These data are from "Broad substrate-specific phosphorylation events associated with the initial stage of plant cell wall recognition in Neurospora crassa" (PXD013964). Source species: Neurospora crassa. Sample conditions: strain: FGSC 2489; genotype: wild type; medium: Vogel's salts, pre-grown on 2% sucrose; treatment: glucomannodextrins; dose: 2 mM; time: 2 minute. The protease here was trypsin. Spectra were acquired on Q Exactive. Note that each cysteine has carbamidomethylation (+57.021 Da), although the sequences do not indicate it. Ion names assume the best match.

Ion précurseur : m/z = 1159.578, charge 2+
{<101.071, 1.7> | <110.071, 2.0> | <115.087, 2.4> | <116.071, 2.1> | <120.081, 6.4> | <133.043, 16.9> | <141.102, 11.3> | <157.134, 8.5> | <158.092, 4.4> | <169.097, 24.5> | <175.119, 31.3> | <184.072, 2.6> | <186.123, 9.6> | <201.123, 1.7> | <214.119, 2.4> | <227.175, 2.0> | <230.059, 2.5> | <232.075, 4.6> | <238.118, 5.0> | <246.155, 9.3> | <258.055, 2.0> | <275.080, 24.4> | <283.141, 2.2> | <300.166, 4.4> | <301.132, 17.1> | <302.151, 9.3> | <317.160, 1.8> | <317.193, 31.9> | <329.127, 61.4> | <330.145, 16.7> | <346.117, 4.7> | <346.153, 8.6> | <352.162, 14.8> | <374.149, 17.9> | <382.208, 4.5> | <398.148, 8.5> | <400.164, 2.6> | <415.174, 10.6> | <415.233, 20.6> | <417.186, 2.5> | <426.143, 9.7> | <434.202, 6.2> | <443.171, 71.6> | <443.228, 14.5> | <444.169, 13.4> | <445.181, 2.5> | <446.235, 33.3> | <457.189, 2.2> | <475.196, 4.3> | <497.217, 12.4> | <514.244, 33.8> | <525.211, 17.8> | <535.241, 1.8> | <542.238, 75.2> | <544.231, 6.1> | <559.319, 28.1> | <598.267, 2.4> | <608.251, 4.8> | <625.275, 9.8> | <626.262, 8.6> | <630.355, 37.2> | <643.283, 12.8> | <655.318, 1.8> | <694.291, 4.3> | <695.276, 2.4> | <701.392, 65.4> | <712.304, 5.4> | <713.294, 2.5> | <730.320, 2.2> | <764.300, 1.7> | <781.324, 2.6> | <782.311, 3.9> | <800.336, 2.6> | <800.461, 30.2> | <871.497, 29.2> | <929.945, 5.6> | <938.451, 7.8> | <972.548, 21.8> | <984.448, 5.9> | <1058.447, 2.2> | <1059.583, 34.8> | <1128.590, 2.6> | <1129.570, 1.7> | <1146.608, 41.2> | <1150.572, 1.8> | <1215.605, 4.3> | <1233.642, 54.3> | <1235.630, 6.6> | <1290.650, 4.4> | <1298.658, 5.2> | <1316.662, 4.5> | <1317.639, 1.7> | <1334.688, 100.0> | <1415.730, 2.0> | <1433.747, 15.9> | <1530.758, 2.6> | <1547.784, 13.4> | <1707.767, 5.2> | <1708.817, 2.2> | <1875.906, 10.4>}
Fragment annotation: y1 +R at 175.119, y2 +A at 246.155, y3 +A at 317.193, y4 +E at 446.235, y5 +L at 559.319, y6 +A at 630.355, y7 +A at 701.392, y8 +V at 800.461, y9 +A at 871.497, y10 +T at 972.548, y11 +S at 1059.583, y12 +S at 1146.608, y13 +S at 1233.642, y14 +T at 1334.688, y15 +V at 1433.747, y16 +N at 1547.784, y19 +PAC at 1875.906, b3 +[-17.0265]-QFA at 330.145, b4 +I at 443.228, b9 at 984.448, y1-NH3 at 158.092, y3-NH3 at 300.166, y12-H2O at 1128.590, y12-NH3 at 1129.570, y15-H2O at 1415.730, y16-NH3 at 1530.758, y19-NH3^2 at 929.945, a3 at 302.151, a4 at 415.233, parent-H2O^2 at 1150.572, internal PA-CO at 141.102, internal PA at 169.097, internal NV-CO at 186.123, internal VT at 201.123, internal NV at 214.119, internal AC at 232.075, internal CN at 275.080, internal PAC at 329.127, internal ACN at 346.117, internal CNV at 374.149, internal PACN at 443.171, internal CNVT at 475.196, internal PACNV at 542.238, internal PACNVT at 643.283, imm Q at 101.071, imm F at 120.081, imm C(cam) at 133.043
Leading candidate: [-17.0265]-QFAIPACNVTSSSTAVAALEAAR [99%]
Modified residues: cyclisation to pyroglutamate on the N-terminus; Elemental formula: C99H160N28O34S; Share of listed intensity explained: 77%; Bonds covered: 18 of 22; From protein: Fructose-bisphosphate aldolase (fba, P53444); Location: 30-52; Organism: Neurospora crassa; Neutral mass: 2317.141 Da; Residues the ladder does not order: Q1-A3, P5-C7